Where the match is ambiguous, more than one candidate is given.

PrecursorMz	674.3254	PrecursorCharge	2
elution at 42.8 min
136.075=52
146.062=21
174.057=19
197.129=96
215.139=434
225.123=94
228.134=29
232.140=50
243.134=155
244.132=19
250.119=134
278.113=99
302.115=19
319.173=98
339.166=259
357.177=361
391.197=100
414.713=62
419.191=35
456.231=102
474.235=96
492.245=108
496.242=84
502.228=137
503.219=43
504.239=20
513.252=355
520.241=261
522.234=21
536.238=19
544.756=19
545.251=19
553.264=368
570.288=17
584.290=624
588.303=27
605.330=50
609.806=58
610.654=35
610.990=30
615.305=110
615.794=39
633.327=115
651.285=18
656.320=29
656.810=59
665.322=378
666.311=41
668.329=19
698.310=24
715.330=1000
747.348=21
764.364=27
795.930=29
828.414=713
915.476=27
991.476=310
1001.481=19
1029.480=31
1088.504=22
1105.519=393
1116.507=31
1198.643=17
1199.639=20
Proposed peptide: EINYLMAGHSGR - 99%
PTMs: none; Formula: C57H90N18O18S; Monoisotopic mass: 1346.6401 Da; Error: -2.9 ppm; Bond coverage: 10 of 11; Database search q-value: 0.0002; Protein: Elongator complex protein 2 (elp2, O94533); Residues: 42-53; Measured neutral mass: 1346.636 Da
Peak assignments: 232.140 [y2]; 319.173 [y3]; 456.231 [y4]; 513.252 [y5]; 584.290 [y6]; 715.330 [y7]; 828.414 [y8]; 414.713 [y8(2+)]; 991.476 [y9]; 496.242 [y9(2+)]; 1105.519 [y10]; 553.264 [y10(2+)]; 609.806 [y11(2+)]; 243.134 [b2]; 357.177 [b3]; 520.241 [b4]; 633.327 [b5]; 764.364 [b6]; 1029.480 [b9]; 1116.507 [b10]; 698.310 [y7-NH3]; 1088.504 [y10-NH3]; 225.123 [b2-H2O]; 339.166 [b3-H2O]; 502.228 [b4-H2O]; 503.219 [b4-NH3]; 215.139 [a2]; 492.245 [a4]; 605.330 [a5]; 1001.481 [a9]; 665.322 [parent-H2O(2+)]; 228.134 [internal IN]; 250.119 [internal NY-CO]; 278.113 [internal NY]; 391.197 [internal INY]; 522.234 [internal NYLM]; 136.075 [imm Y]

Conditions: The sample is from Schizosaccharomyces pombe. The study asks which proteins associate with the essential fission yeast G-patch protein Cwf28, to place it within the spliceosome. Native Cwf28-containing complexes were isolated by tandem affinity purification from a TAP-tagged strain and identified by LC-MS/MS. Two biological replicates were each measured in technical duplicate, with no control pulldown. Experimental condition: strain: h- cwf28-TAP::KanMX4; genotype: Cwf28 C-terminally TAP-tagged; material: tandem affinity purification eluate from cells; treatment: bait: Cwf28-TAP; medium: YE + 5S, 32 °C; extract: tandem affinity purification, tryptic digest. Proteolysis was carried out with trypsin. Spectra from LTQ Orbitrap Elite, fragmentation method HCD.